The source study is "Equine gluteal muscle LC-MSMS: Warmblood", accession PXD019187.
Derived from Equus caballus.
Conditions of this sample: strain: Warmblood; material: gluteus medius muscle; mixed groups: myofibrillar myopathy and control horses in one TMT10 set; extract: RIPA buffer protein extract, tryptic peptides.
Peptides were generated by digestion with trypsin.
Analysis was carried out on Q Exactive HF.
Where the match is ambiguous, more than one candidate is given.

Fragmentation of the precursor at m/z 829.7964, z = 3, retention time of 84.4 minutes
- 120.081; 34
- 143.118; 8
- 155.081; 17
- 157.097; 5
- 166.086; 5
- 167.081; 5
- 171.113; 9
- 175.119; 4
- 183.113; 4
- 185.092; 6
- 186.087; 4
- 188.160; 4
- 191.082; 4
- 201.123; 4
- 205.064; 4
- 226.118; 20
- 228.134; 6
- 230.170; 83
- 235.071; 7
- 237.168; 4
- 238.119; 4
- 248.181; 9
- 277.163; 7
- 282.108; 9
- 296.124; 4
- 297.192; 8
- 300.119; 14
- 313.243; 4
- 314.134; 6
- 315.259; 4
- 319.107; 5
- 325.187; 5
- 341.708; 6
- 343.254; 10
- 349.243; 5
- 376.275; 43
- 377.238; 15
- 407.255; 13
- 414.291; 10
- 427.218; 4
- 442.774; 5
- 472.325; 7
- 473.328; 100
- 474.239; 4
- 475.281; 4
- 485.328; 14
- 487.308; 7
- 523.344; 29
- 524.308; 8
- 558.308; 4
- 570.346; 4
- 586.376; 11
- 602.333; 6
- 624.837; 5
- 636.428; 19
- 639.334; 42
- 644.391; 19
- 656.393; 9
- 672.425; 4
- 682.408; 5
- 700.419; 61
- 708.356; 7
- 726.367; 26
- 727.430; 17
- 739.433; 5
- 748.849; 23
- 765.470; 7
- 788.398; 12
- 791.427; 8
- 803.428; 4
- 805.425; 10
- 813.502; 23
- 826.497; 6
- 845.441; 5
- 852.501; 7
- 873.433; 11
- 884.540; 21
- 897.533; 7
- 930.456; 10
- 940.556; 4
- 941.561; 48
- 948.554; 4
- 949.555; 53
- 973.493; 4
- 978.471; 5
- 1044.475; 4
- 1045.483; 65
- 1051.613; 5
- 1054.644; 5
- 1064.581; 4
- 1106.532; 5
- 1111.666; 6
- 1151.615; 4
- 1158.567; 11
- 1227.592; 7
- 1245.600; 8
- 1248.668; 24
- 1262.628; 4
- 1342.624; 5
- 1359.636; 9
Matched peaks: y1 at 376.28 | y2 at 523.34 | y3 at 636.43 | y4 at 765.47 | y5 at 852.50 | y6 at 949.56 | y6++ at 475.28 | y7 at 1064.58 | y8 at 1151.62 | y9 at 1248.67 | y9++ at 624.84 | b1 at 343.25 | b2 at 414.29 | b3 at 485.33 | b4 at 586.38 | b5 at 700.42 | b6 at 813.50 | b7 at 884.54 | b8 at 941.56 | b9 at 1054.64 | b10 at 1111.67 | b5-H2O at 682.41 | a1 at 315.26 | a5 at 672.43 | int GIG at 228.13 | int PSD-H2O at 282.11 | int PSE-H2O at 296.12 | int PSD at 300.12 | int PSE at 314.13 | int PSEL at 427.22 | immonium F at 120.08 | intact tag at 230.17
Possible identities:
* [TMT6plex]-IAATNLAGIGQPSDPSELFK[TMT6plex] 99%
PTMs: a TMT 6/10/11-plex tag on the N-terminus and a TMT 6/10/11-plex tag on K20; Matched intensity: 45%; Bonds covered: 19 of 19; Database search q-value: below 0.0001; Protein's organism: Equus caballus; Order taken from the database: none